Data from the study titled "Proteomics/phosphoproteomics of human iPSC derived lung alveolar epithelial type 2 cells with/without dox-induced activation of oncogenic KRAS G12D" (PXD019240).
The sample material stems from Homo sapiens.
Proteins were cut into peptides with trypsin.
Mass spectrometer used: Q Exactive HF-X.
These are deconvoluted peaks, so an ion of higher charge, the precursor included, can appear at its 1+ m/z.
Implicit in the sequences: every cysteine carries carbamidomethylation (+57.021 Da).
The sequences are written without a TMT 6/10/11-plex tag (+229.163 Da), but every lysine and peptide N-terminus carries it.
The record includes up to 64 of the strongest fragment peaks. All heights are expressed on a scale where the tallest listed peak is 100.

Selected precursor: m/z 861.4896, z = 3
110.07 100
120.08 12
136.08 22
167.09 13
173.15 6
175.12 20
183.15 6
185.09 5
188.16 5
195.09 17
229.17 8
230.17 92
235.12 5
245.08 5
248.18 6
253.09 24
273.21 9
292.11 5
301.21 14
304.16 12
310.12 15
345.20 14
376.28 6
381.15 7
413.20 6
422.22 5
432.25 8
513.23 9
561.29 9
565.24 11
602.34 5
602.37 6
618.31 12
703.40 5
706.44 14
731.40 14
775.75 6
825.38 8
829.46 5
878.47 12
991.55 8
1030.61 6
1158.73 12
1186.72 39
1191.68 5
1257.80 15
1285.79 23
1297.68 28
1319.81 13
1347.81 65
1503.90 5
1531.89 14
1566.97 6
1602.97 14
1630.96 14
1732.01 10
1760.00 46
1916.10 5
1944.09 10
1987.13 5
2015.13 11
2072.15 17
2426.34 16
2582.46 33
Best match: DLSGVQKVPALLENQVEER 0.90
Elemental formula: C107[13C]8H194N28[15N]2O36
Bonds covered: 8 of 18
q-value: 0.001
Protein: Serine/threonine-protein kinase RIO1 (RIOK1, Q9BRS2)
Protein's organism: Homo sapiens
Observed mass: 2581.447 Da
Peak labels: y1 = 175.12, cleaved tag = 230.17, y2 = 304.16, b1 = 345.20, b4 = 602.34, b6 = 829.46, a7 = 1158.73, b7 = 1186.72, a8 = 1257.80, b8 = 1285.79, y11 = 1297.68, b11 = 1566.97, prec = 2582.46